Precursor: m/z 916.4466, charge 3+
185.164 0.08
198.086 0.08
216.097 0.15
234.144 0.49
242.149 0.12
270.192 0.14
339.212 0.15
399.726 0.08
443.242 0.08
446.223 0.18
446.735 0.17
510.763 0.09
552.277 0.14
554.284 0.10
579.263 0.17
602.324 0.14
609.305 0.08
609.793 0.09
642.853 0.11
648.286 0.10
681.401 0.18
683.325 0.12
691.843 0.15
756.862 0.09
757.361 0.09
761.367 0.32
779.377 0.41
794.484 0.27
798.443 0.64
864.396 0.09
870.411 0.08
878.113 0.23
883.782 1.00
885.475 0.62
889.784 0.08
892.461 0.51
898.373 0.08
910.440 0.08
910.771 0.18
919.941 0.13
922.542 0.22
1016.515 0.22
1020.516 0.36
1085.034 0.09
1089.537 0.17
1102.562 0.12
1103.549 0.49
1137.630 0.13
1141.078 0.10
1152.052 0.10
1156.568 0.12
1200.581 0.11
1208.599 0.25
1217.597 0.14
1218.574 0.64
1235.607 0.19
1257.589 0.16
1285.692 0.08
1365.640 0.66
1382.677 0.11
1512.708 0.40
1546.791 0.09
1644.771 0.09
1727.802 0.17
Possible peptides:
#1 RLS(+79.97)AASLLQSQFFDSMSPVRPDSK, 99%
Elemental formula: C116H188N33O40PS
Intensity explained: 91%
Precursor neutral mass: 2746.318 Da
Annotated peaks: y2 (234.144); y4 (446.223); y5 (602.324); y7 (798.443); y7++ (399.726); y8 (885.475); y8++ (443.242); y9 (1016.515); y10 (1103.549); y10++ (552.277); y11 (1218.574); y11++ (609.793); y12 (1365.640); y12++ (683.325); y13 (1512.708); y13++ (756.862); y15 (1727.802); y15++ (864.396); y19++ (1085.034); b2 (270.192); b5 (579.263); b7 (779.377); b8 (892.461); b8++ (446.735); b9 (1020.516); b9++ (510.763); b10++ (554.284); b11 (1235.607); b12 (1382.677); b12++ (691.843); b14 (1644.771); b22++ (1257.589); b3-H3PO4 (339.212); b6-H2O (648.286); b7-H3PO4 (681.401); b7-H2O (761.367); b8-H3PO4 (794.484); b9-H3PO4 (922.542); b10-H2O (1089.537); b11-H3PO4 (1137.630); b11-H2O (1217.597); b11-H2O++ (609.305); b12-H3PO4++ (642.853); b14-H3PO4 (1546.791); b20-H3PO4++ (1102.562); b22-H3PO4++ (1208.599); parent-H3PO4+++ (883.782); parent-H2O+++ (910.440); parent-NH3+++ (910.771); int QS-H2O (198.086); int QS (216.097); int LQ (242.149); y13++ 13C (757.361)

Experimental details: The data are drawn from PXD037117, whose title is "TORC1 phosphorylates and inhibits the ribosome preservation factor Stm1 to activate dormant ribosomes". Species listed for the study: Saccharomyces cerevisiae and Homo sapiens. Spectra from Orbitrap Fusion Lumos.